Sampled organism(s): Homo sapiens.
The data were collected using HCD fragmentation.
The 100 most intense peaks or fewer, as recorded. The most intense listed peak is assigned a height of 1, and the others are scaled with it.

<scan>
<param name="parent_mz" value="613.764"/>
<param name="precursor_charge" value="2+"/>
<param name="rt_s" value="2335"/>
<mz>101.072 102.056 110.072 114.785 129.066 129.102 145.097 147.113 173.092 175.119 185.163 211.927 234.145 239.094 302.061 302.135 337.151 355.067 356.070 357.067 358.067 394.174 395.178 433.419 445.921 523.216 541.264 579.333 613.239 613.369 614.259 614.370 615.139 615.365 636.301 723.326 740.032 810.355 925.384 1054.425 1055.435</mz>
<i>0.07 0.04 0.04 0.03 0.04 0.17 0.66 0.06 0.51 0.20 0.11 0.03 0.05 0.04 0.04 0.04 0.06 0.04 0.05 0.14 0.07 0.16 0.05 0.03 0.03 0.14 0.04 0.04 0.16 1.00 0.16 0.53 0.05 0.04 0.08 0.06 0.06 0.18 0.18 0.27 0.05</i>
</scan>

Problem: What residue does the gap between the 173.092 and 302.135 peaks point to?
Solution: The difference is 129.043, which corresponds to glutamate (E), residue mass 129.043.

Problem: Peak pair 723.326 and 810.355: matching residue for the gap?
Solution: It works out to 87.029, which fits serine (S) (residue mass 87.032).

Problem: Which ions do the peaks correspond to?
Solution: y1+ +K (147.113), y2+ +S (234.145), y3+ +C(cam) (394.174), y4+ +E (523.216), y5+ +L (636.301), y6+ +S (723.326), y7+ +S (810.355), y8+ +D (925.384), y9+ +E (1054.425), b2+ +TA (173.092), b3+ +E (302.135), y1-H2O+ (129.102), a2+ (145.097), imm E (102.056), y3+ M+1 (395.178), y9+ M+1 (1055.435)

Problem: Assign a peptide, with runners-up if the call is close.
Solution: TAEDSSLEC(cam)SK
Certainty: secure, 99%

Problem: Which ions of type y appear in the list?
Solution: y1, y2, y3, y4, y5, y6, y7, y8 and y9.

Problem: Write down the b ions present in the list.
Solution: b2 and b3.

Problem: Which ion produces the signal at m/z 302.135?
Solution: m/z 302.135 is labelled b3+, which refers to the first 3 residues (TAE), charge 1+.